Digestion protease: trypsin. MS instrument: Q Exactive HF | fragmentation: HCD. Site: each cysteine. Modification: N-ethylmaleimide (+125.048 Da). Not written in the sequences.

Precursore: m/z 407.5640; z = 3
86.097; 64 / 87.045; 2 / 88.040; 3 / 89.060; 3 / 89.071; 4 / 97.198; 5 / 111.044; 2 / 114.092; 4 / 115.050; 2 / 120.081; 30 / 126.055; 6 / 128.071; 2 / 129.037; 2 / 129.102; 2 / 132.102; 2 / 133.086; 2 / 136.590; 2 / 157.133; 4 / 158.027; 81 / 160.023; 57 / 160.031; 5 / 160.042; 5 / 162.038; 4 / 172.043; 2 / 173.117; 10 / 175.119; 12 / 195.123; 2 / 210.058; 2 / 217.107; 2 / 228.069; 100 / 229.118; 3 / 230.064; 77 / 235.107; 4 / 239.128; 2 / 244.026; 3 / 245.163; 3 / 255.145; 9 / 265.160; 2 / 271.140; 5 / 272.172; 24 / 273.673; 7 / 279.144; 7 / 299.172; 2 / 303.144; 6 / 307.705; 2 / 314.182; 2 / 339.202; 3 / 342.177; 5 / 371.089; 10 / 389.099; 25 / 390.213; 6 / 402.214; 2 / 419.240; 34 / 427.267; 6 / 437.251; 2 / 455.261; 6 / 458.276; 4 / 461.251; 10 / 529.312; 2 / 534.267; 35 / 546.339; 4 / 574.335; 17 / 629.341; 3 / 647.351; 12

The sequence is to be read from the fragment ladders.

Taking the precursor at m/z 407.5640 with its charge of 3+, we get a neutral mass of 1219.670 Da.

Here is the y series, read from the C-terminus and starting from water plus a proton (19.018):
y1 175.119: +156.101 = R
y2 272.172: +97.053 = P
y3 419.240: +147.068 = F
y4 534.267: +115.027 = D
y5 647.351: +113.084 = L/I
End of the y ladder to MH+: 573.33 = a gap of unknown composition

b series, N-terminal end first, starting from the mass of a proton (1.007):
b ion 390.213: +389.206 = a gap of unknown composition
b ion 461.251: +71.038 = A
b ion 574.335: +113.084 = L/I

Putting the steps together: [gap 389.206]ALLDFPR. This is not a full sequence. Any L could be I.

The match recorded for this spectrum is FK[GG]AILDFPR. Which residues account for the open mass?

389.206: FK[GG], 389.206 by calculation
Whole peptide: calculated 1219.671 Da, measured 1219.670.

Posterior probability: 99%
Ion assignments:
86.10  Imm-L/I
88.04  Imm-D
120.08  Imm-F
136.59  y2^2
175.12  y1
255.15  y2-17
272.17  y2
390.21  b2
402.21  y3-17
419.24  y3
427.27  int(K[GG]AI)
461.25  b3
534.27  y4
546.34  a4
574.34  b4
629.34  y5-18
647.35  y5